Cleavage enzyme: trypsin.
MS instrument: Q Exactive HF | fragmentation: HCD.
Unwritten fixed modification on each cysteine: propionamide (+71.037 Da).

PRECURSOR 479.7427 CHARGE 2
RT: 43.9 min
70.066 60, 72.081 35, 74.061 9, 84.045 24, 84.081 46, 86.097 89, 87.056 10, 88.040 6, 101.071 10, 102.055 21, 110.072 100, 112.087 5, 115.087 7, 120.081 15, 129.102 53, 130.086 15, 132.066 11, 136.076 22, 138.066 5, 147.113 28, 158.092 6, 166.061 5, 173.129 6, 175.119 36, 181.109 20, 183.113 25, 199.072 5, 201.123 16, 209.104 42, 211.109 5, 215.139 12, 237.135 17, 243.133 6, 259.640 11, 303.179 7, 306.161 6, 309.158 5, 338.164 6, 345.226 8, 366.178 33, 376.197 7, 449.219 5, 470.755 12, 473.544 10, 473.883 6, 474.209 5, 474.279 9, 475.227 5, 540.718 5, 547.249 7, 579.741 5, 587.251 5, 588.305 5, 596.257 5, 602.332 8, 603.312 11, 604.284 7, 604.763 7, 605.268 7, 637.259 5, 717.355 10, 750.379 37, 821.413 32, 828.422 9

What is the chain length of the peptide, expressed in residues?
Residues: 8.

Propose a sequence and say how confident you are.
1) HAFEEGLR, probability 99%

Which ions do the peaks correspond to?
  175.119 y1
  345.226 y3
  603.312 y5
  750.379 y6
  821.413 y7
  209.104 b2
  158.092 y1-17
  338.164 b3-18
  181.109 a2
  84.045 immonium E-18
  86.097 immonium L/I
  102.055 immonium E
  110.072 immonium H
  112.087 immonium R-17
  120.081 immonium F

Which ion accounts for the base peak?
Identity of m/z 110.072: immonium H - the immonium ion of histidine.

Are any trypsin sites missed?
Zero missed sites.

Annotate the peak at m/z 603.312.
Ion y5 is the peak at m/z 603.312: the last 5 residues (EEGLR), charge 1+.

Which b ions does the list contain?
b2.